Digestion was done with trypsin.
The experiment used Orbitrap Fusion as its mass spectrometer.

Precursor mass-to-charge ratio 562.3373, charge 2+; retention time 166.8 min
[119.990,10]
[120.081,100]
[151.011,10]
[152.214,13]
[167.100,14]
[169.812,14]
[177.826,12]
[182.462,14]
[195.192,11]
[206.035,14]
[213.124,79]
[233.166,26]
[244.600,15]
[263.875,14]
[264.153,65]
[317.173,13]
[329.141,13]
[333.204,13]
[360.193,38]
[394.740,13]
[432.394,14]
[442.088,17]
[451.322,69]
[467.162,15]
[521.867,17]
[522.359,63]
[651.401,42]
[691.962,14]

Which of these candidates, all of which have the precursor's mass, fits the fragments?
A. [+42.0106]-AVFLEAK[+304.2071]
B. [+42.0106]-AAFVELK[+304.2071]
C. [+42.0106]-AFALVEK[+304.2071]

A.

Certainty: near certain
Annotation: 120.08 -> imm(F); 213.12 -> b2; 360.19 -> b3; 451.32 -> y1; 522.36 -> y2; 651.40 -> y3